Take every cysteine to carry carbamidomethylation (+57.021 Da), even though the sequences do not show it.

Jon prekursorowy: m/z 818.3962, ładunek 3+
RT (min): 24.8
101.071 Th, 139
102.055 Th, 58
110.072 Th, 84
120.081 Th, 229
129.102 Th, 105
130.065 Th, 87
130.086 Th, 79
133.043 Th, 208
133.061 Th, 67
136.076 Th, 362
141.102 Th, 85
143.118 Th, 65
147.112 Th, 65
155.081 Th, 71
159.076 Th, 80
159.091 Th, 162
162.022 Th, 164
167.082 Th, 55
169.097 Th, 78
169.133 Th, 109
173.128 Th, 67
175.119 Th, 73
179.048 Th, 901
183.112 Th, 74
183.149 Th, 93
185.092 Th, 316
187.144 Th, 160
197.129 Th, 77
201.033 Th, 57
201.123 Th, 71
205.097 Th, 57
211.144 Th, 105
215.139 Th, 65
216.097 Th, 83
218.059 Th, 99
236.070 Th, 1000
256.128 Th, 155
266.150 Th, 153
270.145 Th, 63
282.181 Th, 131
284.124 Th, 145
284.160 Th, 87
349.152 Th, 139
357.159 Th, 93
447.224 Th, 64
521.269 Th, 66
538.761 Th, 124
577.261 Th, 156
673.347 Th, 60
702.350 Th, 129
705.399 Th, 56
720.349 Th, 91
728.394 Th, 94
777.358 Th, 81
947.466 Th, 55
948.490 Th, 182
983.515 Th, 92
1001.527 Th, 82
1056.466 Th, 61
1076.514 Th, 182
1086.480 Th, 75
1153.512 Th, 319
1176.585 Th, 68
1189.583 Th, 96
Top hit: TTAPSVYPLAPVCGGTTGSSVTLGC, 0.60
Neutral mass: 2452.167 Da
Peaks accounted for:
101.071 Th, 139 = none
102.055 Th, 58 = none
110.072 Th, 84 = none
120.081 Th, 229 = none
129.102 Th, 105 = none
130.065 Th, 87 = none
130.086 Th, 79 = none
133.043 Th, 208 = immonium C(cam)
133.061 Th, 67 = none
136.076 Th, 362 = immonium Y
141.102 Th, 85 = none
143.118 Th, 65 = none
147.112 Th, 65 = none
155.081 Th, 71 = none
159.076 Th, 80 = none
159.091 Th, 162 = none
162.022 Th, 164 = none
167.082 Th, 55 = none
169.097 Th, 78 = none
169.133 Th, 109 = none
173.128 Th, 67 = none
175.119 Th, 73 = none
179.048 Th, 901 = y1
183.112 Th, 74 = none
183.149 Th, 93 = none
185.092 Th, 316 = b2-H2O
187.144 Th, 160 = none
197.129 Th, 77 = none
201.033 Th, 57 = none
201.123 Th, 71 = none
205.097 Th, 57 = none
211.144 Th, 105 = none
215.139 Th, 65 = none
216.097 Th, 83 = GGT internal
218.059 Th, 99 = y2-H2O
236.070 Th, 1000 = y2
256.128 Th, 155 = b3-H2O
266.150 Th, 153 = PSV-H2O internal
270.145 Th, 63 = TAP internal
282.181 Th, 131 = PLA internal
284.124 Th, 145 = none
284.160 Th, 87 = PSV internal
349.152 Th, 139 = y3
357.159 Th, 93 = PVC internal
447.224 Th, 64 = PSVY internal
521.269 Th, 66 = none
538.761 Th, 124 = none
577.261 Th, 156 = none
673.347 Th, 60 = none
702.350 Th, 129 = b7-H2O
705.399 Th, 56 = none
720.349 Th, 91 = b7
728.394 Th, 94 = none
777.358 Th, 81 = none
947.466 Th, 55 = none
948.490 Th, 182 = none
983.515 Th, 92 = b10-H2O
1001.527 Th, 82 = b10
1056.466 Th, 61 = none
1076.514 Th, 182 = none
1086.480 Th, 75 = none
1153.512 Th, 319 = none
1176.585 Th, 68 = none
1189.583 Th, 96 = none

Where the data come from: Peptides were generated by digestion with trypsin. For these measurements the instrument was Q Exactive HF and fragmentation was done by HCD.